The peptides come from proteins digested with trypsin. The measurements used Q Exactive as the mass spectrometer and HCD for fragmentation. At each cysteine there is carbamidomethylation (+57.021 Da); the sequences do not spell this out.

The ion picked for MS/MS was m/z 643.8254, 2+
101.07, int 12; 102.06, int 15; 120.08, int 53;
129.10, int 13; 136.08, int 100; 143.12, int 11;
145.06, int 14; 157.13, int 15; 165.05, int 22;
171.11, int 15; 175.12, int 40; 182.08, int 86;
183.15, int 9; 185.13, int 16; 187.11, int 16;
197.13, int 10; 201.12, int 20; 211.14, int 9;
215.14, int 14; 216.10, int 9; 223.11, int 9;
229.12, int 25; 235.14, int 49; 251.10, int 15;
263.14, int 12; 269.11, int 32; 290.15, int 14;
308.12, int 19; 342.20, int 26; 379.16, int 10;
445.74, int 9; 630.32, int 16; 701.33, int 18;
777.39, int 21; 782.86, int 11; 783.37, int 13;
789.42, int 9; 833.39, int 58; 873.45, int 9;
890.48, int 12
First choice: TPVANFFLAGSY (prob. 0.90)
Chemical formula: C62H87N13O17; Mass error: +1.5 ppm; Intensity explained: 51%; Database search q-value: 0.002; Precursor neutral mass: 1285.636 Da; Cleavage: one end was not made by the enzyme
Fragment ions:
101.07, int 12 [?]; 102.06, int 15 [?]; 120.08, int 53 [imm F];
129.10, int 13 [?]; 136.08, int 100 [imm Y]; 143.12, int 11 [?];
145.06, int 14 [int GS]; 157.13, int 15 [int LA-CO]; 165.05, int 22 [?];
171.11, int 15 [a2]; 175.12, int 40 [?]; 182.08, int 86 [y1];
183.15, int 9 [?]; 185.13, int 16 [int LA]; 187.11, int 16 [?];
197.13, int 10 [int PV]; 201.12, int 20 [?]; 211.14, int 9 [?];
215.14, int 14 [?]; 216.10, int 9 [int AGS]; 223.11, int 9 [?];
229.12, int 25 [?]; 235.14, int 49 [?]; 251.10, int 15 [y2-H2O];
263.14, int 12 [?]; 269.11, int 32 [y2]; 290.15, int 14 [?];
308.12, int 19 [y3-H2O]; 342.20, int 26 [?]; 379.16, int 10 [y4-H2O];
445.74, int 9 [?]; 630.32, int 16 [b6]; 701.33, int 18 [?];
777.39, int 21 [b7]; 782.86, int 11 [?]; 783.37, int 13 [?];
789.42, int 9 [?]; 833.39, int 58 [?]; 873.45, int 9 [b8-NH3];
890.48, int 12 [b8]